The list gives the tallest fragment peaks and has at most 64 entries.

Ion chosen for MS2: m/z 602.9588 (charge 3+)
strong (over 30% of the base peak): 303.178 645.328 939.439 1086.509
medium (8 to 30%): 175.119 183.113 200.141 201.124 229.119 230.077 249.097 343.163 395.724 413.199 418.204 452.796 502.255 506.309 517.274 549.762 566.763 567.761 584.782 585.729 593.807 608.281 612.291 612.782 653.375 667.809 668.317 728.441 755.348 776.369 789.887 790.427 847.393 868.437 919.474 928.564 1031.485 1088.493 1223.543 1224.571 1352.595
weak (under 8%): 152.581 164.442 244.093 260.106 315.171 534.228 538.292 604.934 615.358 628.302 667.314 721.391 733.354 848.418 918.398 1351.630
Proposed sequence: LDNIQHFYMQVDQR (prob. 0.99)
Formula: C79H119N23O24S
Precursor error: +1.5 ppm
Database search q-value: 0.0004
Protein: ATP-dependent RNA helicase, DEAD/DEAH box family protein (SPD_1312, A0A0H2ZQB8)
Position in protein: 201-214
Species: Streptococcus pneumoniae
Ion assignments: 175.119: y1; 303.178: y2; 418.204: y3; 517.274: y4; 645.328: y5; 776.369: y6; 939.439: y7; 1086.509: y8; 1223.543: y9; 612.291: y9²⁺; 1351.630: y10; 789.887: y12²⁺; 847.393: y13²⁺; 229.119: b2; 343.163: b3; 868.437: b7; 1031.485: b8; 628.302: y5-NH3; 667.314: y10-H2O²⁺; 667.809: y10-NH3²⁺; 201.124: a2; 315.171: a3; 230.077: DN internal; 244.093: DQ internal; 260.106: MQ internal

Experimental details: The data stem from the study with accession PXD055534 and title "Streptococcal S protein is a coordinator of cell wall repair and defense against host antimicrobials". The origin of the sample is Streptococcus pneumoniae D39. The study examines how the conserved streptococcal S protein (Ess) coordinates cell wall repair and modification in Streptococcus pneumoniae. Proteins interacting with the S protein were identified by GFP-Trap pull-down of a GFP-Ess fusion strain compared with a strain expressing GFP alone as a negative control, followed by LC-MS/MS. The sample: strain: D39; material: cell lysate; medium: C+Y medium; time: exponential phase (OD600 0.2); extract: GFP-Trap pull-down. Protease used: trypsin. Measurements were performed with Orbitrap Exploris 480 as the instrument.